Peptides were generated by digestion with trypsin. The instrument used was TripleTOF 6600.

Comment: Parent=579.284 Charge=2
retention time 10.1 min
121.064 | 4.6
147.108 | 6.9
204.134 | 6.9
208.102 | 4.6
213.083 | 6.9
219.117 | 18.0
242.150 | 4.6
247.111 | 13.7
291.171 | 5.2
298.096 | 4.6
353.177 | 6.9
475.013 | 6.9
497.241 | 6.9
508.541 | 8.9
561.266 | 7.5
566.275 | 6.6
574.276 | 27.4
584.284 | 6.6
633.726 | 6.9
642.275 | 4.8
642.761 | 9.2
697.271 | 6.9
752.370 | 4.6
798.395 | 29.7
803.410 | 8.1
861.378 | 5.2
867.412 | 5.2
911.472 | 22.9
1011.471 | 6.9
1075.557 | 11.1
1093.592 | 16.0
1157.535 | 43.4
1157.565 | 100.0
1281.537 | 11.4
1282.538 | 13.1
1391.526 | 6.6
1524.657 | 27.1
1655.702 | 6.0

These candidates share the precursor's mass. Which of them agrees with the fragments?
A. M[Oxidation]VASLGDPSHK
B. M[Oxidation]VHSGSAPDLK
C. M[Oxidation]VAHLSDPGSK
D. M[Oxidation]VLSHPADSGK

D (M[Oxidation]VLSHPADSGK).

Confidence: secure
Peak identities: y1 (147.108), y2 (204.134), a2 (219.117), b2 (247.111), y3 (291.171), b10-18^2 (497.241), b5-18 (566.275), y6 (574.276), b5 (584.284), b7 (752.370), y8 (798.395), b8-64 (803.410), b8 (867.412), y9 (911.472), b10 (1011.471), prec (1157.565)